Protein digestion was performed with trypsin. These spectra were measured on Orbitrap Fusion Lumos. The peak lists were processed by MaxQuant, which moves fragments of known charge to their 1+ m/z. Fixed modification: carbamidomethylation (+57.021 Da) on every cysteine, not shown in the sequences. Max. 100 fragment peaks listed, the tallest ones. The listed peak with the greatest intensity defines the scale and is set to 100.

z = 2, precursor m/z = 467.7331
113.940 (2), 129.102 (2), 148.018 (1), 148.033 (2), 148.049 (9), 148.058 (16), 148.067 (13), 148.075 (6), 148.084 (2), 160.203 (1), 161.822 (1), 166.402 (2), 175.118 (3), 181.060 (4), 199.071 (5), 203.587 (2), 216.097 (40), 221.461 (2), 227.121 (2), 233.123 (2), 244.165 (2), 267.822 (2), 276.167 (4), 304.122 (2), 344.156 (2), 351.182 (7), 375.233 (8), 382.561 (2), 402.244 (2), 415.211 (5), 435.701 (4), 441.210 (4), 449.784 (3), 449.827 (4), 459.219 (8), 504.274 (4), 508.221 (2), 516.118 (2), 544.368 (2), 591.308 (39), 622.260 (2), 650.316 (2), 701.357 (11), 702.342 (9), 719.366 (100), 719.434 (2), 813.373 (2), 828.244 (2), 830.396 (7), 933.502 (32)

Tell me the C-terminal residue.
Arginine, i.e. R.

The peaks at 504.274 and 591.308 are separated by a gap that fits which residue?
Spacing 87.034 -> serine (S), residue mass 87.032.

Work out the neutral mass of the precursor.
Result 933.452 Da; calc: (m/z − 1.00728) × 2.

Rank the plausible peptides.
SQQSEVTR
P(correct): 0.99

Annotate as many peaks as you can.
719.37 = y6, 216.10 = b2, 591.31 = y5, 701.36 = y6-H2O, 702.34 = y6-NH3, 459.22 = p-NH3++, 375.23 = y3, 830.40 = y7-NH3, 351.18 = y6-H2O++, 199.07 = b2-NH3, 415.21 = y7-H2O++, 504.27 = y4, 276.17 = y2, 175.12 = y1, 344.16 = b3

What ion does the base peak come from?
Assignment for m/z 719.366: y6, i.e. the last 6 residues (QSEVTR), charge 1+.

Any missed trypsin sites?
No, none.

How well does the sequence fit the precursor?
By calculation the m/z is 467.7331, which means an error of +0.1 ppm.

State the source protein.
SH3 domain-binding glutamic acid-rich-like protein 3 (Sh3bgrl3, Q91VW3), residues 19 to 26.